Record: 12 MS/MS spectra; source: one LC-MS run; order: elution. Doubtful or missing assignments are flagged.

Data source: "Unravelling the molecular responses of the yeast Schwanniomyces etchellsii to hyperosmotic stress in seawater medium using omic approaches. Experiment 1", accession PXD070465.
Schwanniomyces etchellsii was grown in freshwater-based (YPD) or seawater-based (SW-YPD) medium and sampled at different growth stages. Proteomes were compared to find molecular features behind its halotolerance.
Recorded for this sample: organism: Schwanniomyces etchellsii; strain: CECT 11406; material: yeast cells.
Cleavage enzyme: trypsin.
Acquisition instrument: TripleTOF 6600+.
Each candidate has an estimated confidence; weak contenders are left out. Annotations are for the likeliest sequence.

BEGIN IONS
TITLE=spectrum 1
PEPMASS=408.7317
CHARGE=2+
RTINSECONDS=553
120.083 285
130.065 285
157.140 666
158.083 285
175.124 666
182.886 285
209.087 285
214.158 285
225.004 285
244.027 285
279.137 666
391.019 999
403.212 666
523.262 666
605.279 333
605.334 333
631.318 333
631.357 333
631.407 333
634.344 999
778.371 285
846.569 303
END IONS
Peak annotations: no assignments
Likeliest peptide: no peptide assigned

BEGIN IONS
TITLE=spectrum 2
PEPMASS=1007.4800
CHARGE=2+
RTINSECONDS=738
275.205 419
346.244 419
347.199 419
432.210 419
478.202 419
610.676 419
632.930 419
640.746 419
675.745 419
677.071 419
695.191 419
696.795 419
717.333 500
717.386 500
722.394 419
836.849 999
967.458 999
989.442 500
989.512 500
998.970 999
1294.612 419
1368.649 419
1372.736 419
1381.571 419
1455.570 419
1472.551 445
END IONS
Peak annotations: no assignments
Likeliest peptide: unidentified

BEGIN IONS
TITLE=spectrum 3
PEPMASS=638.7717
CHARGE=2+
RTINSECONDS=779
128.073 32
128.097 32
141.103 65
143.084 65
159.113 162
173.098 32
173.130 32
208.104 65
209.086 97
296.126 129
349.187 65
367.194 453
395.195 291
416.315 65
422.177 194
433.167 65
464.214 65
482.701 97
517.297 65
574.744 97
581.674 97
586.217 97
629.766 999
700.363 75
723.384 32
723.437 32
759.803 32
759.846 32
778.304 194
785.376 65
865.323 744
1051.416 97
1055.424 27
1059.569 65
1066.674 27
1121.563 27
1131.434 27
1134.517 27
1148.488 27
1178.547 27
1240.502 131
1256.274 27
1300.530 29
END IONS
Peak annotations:
422.177 y3
778.304 y5
865.323 y6
433.167 y6++
482.701 y7++
1051.416 y8
1148.488 y9
574.744 y9++
1131.434 y9-NH3
296.126 b3-NH3
395.195 b4-NH3
629.766 parent-H2O++
Likeliest peptide: QPSVSY[Phospho]IC[Carbamidomethyl]SR
Certainty: probable, 90%
Runners-up: nothing close
Monoisotopic mass: 1275.5319 Da | Intensity explained: 58% | Order taken from the database: Y6-I7, C8-R10

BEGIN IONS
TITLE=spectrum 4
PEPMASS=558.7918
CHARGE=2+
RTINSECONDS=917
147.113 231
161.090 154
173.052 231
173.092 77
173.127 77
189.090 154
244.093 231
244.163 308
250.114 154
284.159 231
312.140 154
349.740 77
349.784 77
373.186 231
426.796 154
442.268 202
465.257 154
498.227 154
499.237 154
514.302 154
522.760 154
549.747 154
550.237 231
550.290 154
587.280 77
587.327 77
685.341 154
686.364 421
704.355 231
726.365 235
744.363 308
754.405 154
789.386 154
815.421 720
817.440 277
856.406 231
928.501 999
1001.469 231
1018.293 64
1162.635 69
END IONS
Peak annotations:
147.113 y1
244.163 y2
686.364 y6
815.421 y7
928.501 y8
189.090 b2
284.159 b3-H2O
161.090 a2
550.290 parent-NH3++
Likeliest peptide: TSIEEDVVPK
Certainty: likely, 70%
Runners-up: nothing close

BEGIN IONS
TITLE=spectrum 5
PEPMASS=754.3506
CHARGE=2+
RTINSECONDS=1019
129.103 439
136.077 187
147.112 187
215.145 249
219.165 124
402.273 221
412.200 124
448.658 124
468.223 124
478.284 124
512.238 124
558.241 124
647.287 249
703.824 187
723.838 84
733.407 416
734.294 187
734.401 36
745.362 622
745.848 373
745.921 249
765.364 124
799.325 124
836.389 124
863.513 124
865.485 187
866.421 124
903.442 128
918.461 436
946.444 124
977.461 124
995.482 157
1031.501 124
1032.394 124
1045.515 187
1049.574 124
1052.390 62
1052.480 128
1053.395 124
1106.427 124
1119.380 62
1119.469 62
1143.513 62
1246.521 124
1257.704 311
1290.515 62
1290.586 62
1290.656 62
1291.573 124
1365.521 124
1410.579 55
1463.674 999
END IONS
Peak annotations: no assignments
Likeliest peptide: unknown

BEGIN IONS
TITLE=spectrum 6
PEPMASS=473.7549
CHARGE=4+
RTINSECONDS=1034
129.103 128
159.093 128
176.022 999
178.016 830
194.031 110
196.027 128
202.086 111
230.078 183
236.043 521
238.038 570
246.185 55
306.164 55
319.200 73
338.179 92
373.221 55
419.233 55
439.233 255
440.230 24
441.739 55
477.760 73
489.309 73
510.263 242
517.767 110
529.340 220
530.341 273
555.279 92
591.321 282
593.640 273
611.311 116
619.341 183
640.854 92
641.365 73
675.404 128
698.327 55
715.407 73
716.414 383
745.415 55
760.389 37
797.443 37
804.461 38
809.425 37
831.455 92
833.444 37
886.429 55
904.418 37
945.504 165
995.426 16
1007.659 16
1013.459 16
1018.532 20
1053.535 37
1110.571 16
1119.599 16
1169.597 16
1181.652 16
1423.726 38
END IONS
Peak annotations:
246.185 y2
489.309 y4
675.404 y6
804.461 y7
510.263 y9++
1423.726 y12
593.640 y15+++
760.389 b6
129.103 y1-H2O
Likeliest peptide: IAFHYQLSQESVDKVK
Certainty: likely, 75%
Runners-up: KYVLDPHTAVGVTATYR isolated at M+1 (unlikely, 15%)

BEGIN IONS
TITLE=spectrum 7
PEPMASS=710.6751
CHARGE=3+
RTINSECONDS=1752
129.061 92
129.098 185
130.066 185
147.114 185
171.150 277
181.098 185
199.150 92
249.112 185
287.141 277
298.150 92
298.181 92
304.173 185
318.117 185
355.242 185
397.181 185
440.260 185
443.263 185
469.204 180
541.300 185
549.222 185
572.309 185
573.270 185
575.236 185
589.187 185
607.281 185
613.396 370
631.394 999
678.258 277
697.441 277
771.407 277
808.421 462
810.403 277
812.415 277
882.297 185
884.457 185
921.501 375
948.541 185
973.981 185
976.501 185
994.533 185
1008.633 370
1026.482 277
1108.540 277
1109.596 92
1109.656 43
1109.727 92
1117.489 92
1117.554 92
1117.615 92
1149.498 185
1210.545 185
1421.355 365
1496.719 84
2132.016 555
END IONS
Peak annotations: no assignments
Likeliest peptide: no peptide assigned

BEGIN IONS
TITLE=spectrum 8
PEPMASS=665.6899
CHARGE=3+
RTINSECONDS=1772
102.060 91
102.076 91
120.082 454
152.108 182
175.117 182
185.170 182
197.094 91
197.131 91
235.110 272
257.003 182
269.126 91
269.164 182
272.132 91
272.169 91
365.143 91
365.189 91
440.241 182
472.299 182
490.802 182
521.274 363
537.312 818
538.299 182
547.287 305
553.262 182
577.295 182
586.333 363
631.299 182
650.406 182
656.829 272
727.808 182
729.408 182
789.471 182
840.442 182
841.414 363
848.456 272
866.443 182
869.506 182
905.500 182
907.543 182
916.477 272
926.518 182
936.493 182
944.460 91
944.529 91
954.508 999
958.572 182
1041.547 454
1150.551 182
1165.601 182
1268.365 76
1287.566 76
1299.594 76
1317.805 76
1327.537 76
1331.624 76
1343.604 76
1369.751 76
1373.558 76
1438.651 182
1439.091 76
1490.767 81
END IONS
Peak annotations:
175.117 y1
272.169 y2
586.333 y5
1041.547 y9
521.274 y9++
841.414 b8
954.508 b9
1165.601 b11
936.493 b9-H2O
Likeliest peptide: TYASHAPLLPNLMNSLPR
Certainty: probable, 85%
Runners-up: nothing close
Monoisotopic mass: 1994.0408 Da | Intensity explained: 27% | Order taken from the database: T1-L8, P10-N11, L12-M13, N14-L16

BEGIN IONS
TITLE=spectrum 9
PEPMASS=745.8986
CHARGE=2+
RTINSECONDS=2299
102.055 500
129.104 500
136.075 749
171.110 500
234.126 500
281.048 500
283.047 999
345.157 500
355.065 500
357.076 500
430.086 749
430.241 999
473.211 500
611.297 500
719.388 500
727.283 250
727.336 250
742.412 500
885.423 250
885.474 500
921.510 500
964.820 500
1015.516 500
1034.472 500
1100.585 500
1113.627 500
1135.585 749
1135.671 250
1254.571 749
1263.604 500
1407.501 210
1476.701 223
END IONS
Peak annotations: no assignments
Likeliest peptide: no reliable match

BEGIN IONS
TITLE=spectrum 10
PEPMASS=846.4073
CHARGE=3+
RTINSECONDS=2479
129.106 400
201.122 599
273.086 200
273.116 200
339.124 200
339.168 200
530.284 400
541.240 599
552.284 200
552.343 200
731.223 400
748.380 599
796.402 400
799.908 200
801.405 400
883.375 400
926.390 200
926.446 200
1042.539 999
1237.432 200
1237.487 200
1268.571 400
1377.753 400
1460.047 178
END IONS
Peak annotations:
541.240 y4
801.405 y6
1042.539 y8
926.446 y15++
1268.571 b11
201.122 a2
Likeliest peptide: DLGWITHNTDDVQQLLFSFC[Carbamidomethyl]K
Certainty: probable, 90%
Runners-up: nothing close
Monoisotopic mass: 2536.2057 Da | Intensity explained: 38% | Order taken from the database: D1-T6, H7-D11, V12-Q13, Q14-L15, L16-F17, S18-K21

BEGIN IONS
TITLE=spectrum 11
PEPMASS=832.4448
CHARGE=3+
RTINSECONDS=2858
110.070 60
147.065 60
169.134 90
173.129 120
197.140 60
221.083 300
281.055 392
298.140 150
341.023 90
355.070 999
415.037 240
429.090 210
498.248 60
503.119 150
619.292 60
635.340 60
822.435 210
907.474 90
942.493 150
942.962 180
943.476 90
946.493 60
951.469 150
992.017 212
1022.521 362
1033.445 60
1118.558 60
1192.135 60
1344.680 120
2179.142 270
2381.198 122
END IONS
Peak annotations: no assignments
Likeliest peptide: unidentified

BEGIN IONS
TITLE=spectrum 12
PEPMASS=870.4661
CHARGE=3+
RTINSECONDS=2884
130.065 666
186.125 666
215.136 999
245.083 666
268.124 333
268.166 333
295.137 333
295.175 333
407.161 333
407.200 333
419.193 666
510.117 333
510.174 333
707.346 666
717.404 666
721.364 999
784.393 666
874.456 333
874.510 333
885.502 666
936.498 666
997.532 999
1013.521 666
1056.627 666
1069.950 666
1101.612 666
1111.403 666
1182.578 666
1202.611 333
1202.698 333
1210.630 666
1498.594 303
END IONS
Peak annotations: no assignments
Likeliest peptide: unidentified